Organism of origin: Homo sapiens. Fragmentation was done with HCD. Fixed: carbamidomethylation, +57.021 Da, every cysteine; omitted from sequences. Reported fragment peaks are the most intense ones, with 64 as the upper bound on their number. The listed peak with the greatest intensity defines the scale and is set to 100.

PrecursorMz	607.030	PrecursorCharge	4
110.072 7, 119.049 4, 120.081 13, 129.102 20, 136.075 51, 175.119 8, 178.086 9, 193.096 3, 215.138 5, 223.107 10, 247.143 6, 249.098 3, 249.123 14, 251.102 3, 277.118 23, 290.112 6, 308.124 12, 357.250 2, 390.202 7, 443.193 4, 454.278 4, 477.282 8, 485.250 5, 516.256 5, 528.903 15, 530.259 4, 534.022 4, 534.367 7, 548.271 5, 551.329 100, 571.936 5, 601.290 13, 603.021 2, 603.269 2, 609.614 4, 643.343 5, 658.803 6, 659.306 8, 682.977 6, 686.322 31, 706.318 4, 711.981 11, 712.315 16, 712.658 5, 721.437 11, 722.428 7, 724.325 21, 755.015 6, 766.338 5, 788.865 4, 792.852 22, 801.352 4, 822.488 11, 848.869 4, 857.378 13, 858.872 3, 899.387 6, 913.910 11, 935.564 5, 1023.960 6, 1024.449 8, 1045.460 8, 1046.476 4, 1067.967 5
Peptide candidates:
1. KYSGYLEHMDRPFDSNYFR	99%
Bond coverage: 14 of 18; Source protein: Inactive peptidyl-prolyl cis-trans isomerase FKBP6 (FKBP6, O75344); Precursor neutral mass: 2424.091 Da; Order not fixed by the main ion series: G4-L6, P12-F13, Y17-F18
What each peak is: y_1 175.119, y_3 485.250, y_5 686.322, y_6 801.352, y_8 1045.460, y_9 2+ 601.290, y_10 2+ 658.803, y_11 2+ 724.325, y_12 2+ 792.852, y_12 3+ 528.903, y_13 2+ 857.378, y_16 2+ 1023.960, y_16 3+ 682.977, y_17 3+ 711.981, y_18 3+ 766.338, b_15 2+ 913.910, b_15 3+ 609.614, y_13-NH3 2+ 848.869, internal-YS-CO 223.107, internal-YS 251.102, internal-YSG-H2O 290.112, internal-YSG 308.124, internal-DRPF 516.256, imm. H 110.072, imm. F 120.081, imm. Y 136.075, y_10 2+ 13C 659.306, y_17 3+ 13C 712.315